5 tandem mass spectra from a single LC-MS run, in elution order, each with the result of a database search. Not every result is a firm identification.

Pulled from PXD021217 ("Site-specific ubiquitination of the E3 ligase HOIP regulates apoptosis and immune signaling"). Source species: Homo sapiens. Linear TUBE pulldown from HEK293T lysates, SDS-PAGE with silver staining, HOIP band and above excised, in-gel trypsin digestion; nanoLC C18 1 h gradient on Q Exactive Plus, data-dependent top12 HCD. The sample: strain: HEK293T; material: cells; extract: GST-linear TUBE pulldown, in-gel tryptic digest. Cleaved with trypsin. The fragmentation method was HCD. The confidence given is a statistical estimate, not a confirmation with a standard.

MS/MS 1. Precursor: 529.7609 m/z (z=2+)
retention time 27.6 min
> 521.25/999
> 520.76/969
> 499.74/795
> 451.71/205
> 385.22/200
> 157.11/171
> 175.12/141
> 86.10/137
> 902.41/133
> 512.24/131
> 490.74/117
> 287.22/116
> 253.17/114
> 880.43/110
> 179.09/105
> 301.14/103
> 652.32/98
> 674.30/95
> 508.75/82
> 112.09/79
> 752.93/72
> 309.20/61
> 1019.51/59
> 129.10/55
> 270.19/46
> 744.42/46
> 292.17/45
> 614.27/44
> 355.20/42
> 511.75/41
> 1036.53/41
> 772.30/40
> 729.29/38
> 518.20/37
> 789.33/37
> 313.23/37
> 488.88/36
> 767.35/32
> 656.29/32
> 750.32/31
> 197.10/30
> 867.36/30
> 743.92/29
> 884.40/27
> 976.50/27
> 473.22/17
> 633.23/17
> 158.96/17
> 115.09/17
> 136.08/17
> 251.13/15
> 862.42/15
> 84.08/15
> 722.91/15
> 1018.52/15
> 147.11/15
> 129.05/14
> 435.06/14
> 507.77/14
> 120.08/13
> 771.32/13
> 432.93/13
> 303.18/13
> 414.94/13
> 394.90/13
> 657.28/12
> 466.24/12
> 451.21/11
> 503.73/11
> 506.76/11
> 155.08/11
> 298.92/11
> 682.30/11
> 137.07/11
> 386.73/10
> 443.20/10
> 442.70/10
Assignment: IRDWYQR + a sodium ion in place of a proton (+21.982 Da) (site open) [0.75] / something unlisted [0.25]
Assignments: 86.10 = imm(L/I), 112.09 = imm(R-NH3), 136.08 = imm(Y), 157.11 = y1-H2O, 175.12 = y1, 253.17 = b2-NH3, 270.19 = b2, 303.18 = y2, 442.70 = b6 2+, 443.20 = b6 2+ isotope, 466.24 = y3, 473.22 = y6 2+, 520.76 = prec-H2O 2+, 521.25 = prec-NH3 2+, 652.32 = y4, 771.32 = y5-H2O, 772.30 = y5-NH3, 789.33 = y5, 867.36 = b6-NH3, 884.40 = b6

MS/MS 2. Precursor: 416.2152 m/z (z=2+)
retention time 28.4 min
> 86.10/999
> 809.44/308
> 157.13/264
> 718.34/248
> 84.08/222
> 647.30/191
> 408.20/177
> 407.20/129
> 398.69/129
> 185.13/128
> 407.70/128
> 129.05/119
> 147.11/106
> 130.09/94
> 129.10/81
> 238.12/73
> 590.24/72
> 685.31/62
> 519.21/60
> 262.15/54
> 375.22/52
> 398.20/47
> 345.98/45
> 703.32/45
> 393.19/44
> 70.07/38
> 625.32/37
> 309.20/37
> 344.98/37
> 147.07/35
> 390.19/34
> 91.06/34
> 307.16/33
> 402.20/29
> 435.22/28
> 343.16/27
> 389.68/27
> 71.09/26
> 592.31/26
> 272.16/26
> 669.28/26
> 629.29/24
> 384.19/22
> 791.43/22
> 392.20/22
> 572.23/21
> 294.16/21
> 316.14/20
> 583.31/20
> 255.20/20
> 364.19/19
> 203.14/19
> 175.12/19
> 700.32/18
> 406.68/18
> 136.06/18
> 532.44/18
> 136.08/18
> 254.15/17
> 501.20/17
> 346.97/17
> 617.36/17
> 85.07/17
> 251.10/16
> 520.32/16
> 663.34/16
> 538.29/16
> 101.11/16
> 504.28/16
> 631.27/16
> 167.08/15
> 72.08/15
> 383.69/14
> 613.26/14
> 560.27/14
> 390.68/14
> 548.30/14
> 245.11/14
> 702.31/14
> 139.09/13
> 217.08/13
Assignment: LASYLDK + a sodium ion in place of a proton (+21.982 Da) (site open) [0.90]
Assignments: 84.08 = imm(K-NH3), 86.10 = imm(L/I), 101.11 = imm(K), 129.10 = y1-H2O, 130.09 = y1-NH3, 136.08 = imm(Y), 147.11 = y1, 157.13 = a2, 185.13 = b2, 251.10 = int(SY), 254.15 = b3-H2O, 272.16 = b3, 364.19 = int(SYL), 407.70 = prec-NH3 2+, 435.22 = b4, 501.20 = int(SYLD(na)), 520.32 = a5, 548.30 = b5, 560.27 = y4, 629.29 = y5-H2O, 647.30 = y5, 685.31 = b6, 700.32 = y6-H2O, 718.34 = y6

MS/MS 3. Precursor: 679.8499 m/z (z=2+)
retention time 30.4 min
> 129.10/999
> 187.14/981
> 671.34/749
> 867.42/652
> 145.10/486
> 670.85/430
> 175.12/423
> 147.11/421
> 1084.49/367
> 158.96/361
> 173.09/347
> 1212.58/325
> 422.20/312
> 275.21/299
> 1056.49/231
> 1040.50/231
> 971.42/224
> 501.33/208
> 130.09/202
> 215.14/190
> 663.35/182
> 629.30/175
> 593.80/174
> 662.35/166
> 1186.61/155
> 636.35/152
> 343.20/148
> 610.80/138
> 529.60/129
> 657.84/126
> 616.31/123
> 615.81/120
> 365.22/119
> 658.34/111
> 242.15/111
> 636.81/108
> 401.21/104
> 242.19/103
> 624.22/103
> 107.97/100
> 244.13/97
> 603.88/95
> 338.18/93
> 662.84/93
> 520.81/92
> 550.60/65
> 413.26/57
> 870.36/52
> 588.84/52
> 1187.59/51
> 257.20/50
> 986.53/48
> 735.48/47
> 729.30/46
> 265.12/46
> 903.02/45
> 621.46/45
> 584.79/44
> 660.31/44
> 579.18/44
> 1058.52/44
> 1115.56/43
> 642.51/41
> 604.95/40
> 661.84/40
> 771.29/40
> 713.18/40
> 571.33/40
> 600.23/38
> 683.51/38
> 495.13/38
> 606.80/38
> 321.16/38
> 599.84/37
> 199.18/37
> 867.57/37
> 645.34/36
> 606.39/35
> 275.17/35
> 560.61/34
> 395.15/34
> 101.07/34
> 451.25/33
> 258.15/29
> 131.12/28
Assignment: TAAENDFVTLKK and a sodium ion in place of a proton (+21.982 Da), position not fixed by the fragments [0.90]
Assignments: 129.10 = y1-H2O, 130.09 = y1-NH3, 145.10 = a2, 147.11 = y1, 173.09 = b2, 244.13 = b3, 257.20 = y2-H2O, 275.21 = y2, 395.15 = b4, 593.80 = y10 2+, 606.80 = b11 2+, 624.22 = b6, 670.85 = prec-H2O 2+, 671.34 = prec-NH3 2+, 735.48 = y6, 771.29 = b7, 870.36 = b8, 971.42 = b9, 1056.49 = a10, 1084.49 = b10, 1115.56 = y9, 1186.61 = y10, 1212.58 = b11

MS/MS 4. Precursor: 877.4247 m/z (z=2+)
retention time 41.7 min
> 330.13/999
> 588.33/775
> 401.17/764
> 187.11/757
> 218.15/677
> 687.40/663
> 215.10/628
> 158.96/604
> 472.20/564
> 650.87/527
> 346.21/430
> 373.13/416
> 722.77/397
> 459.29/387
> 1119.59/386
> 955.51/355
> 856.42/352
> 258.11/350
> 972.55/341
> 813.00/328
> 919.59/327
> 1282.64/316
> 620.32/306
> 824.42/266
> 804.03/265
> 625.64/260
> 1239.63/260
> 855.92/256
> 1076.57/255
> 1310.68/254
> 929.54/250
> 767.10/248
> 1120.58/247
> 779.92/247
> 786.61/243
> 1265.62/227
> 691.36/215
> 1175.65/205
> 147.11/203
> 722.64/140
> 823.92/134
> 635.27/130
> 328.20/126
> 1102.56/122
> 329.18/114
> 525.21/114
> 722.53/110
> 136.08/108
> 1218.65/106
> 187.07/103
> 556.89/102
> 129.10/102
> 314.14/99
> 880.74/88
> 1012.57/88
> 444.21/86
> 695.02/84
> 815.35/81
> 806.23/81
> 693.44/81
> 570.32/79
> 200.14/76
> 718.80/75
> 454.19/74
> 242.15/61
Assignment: DVDAAYM(ox)NK(carb)VELQAK [0.90]
Precursor mass error: -0.2 ppm; Bond coverage: 12 of 14; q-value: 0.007
Assignments: 129.10 = y1-H2O, 136.08 = imm(Y), 147.11 = y1, 187.07 = int(DA), 187.11 = a2, 200.14 = y2-H2O, 215.10 = b2, 218.15 = y2, 242.15 = int(LQ), 258.11 = int(DAA), 328.20 = y3-H2O, 329.18 = y3-NH3, 330.13 = b3, 346.21 = y3, 401.17 = b4, 444.21 = a5, 454.19 = b5-H2O, 459.29 = y4, 472.20 = b5, 570.32 = y5-H2O, 588.33 = y5, 635.27 = b6, 687.40 = y6, 955.51 = y8-NH3, 972.55 = y8, 1102.56 = y9-NH3, 1218.65 = y10-CH4SO, 1265.62 = y10-NH3, 1282.64 = y10

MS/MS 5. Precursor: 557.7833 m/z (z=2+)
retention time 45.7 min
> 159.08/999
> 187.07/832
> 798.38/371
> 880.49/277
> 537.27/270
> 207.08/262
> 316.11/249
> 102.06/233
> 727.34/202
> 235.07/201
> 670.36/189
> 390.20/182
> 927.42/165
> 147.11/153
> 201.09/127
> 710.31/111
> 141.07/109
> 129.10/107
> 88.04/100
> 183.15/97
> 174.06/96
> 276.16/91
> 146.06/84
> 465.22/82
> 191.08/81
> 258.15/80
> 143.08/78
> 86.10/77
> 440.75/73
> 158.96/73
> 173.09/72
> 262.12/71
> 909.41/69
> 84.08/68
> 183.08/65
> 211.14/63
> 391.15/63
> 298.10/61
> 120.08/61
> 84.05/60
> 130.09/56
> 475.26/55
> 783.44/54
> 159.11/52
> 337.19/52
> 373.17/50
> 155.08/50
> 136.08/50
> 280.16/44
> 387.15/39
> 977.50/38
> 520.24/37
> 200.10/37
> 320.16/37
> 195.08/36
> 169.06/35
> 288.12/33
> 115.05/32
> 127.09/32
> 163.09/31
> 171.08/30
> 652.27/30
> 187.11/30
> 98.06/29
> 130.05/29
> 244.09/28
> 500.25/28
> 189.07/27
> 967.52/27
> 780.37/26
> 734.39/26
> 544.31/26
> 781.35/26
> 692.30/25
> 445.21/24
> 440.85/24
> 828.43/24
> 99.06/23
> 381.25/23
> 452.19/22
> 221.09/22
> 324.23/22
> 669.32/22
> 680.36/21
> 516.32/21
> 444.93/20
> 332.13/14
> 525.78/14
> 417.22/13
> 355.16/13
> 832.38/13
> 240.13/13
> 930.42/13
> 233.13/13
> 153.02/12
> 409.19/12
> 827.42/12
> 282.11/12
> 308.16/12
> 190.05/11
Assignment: M(ox)SPILGYW(kyn)K [0.90]
Precursor mass error: -0.7 ppm; Bond coverage: 7 of 8; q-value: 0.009
Assignments: 84.08 = imm(K-NH3), 86.10 = imm(L/I), 129.10 = y1-H2O, 130.09 = y1-NH3, 136.08 = imm(Y), 147.11 = y1, 171.08 = b2-CH4SO, 207.08 = a2, 235.07 = b2, 320.16 = y2-NH3, 332.13 = b3, 337.19 = y2, 417.22 = a4, 440.75 = y7 2+, 445.21 = b4, 475.26 = y8-H2O 2+, 500.25 = y3, 525.78 = prec-CH4SO 2+, 670.36 = y5, 783.44 = y6, 880.49 = y7, 967.52 = y8